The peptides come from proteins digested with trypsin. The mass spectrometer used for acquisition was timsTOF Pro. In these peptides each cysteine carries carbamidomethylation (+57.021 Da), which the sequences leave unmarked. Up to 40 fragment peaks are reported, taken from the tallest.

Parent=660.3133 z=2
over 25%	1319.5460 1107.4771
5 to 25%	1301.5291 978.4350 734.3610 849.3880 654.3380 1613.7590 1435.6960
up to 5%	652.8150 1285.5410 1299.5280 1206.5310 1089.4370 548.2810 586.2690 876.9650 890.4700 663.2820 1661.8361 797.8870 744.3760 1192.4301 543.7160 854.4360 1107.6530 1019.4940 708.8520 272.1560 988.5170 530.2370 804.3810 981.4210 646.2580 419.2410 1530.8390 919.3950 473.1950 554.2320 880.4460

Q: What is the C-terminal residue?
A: Arginine [R].

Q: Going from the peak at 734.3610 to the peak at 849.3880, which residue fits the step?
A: The peaks are 115.0270 apart, matching aspartate (D) with residue mass 115.0269.

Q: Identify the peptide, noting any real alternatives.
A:
1) LVEEDWELMR (0.99)

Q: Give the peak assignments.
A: y3+ at 419.2410, y4+ at 548.2810, y5+ at 734.3610, y6+ at 849.3880, y7+ at 978.4350, y8+ at 1107.4771, y8++ at 554.2320, y9+ at 1206.5310, b5+ at 586.2690

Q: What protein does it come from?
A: Lysophospholipase (PDIGIT_LOCUS222, A0A9W4U2K6), residues 699 to 708.

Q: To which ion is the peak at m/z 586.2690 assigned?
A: m/z: 586.2690 | Ion: b5+ | Description: the first 5 residues (LVEED), charge 1+

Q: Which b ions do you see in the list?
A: b5.

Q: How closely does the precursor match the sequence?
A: m/z calculated: 660.3186. Resulting error: -8.1 ppm.